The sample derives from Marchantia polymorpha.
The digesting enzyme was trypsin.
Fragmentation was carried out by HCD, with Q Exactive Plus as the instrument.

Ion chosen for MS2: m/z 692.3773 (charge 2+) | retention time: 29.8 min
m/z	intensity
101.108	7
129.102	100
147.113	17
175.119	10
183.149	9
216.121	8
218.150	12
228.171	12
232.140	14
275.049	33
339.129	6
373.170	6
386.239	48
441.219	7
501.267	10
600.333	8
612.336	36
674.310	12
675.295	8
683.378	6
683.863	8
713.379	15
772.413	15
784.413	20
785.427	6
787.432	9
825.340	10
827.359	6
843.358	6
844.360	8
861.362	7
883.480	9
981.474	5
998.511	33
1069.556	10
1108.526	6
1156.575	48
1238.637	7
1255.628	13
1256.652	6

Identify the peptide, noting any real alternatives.
KVSADVATPEPAAK - almost certain

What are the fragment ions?
a1	101.108
y1-H2O	129.102
y1	147.113
y2	218.150
b2	228.171
int VSAD	373.170
b4	386.239
b5	501.267
b6	600.333
y6	612.336
parent-H2O^2+	683.378
parent-NH3^2+	683.863
y7	713.379
b8	772.413
y8	784.413
y9	883.480
b10-NH3	981.474
b10	998.511
y11	1069.556
y12	1156.575
y13-NH3	1238.637
y13	1255.628

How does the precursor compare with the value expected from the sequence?
With a calculated m/z of 692.3775, the error comes to -0.4 ppm.

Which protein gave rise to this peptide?
Uncharacterized protein (AXG93_4486s1110, A0A176W938), residues 434 to 447.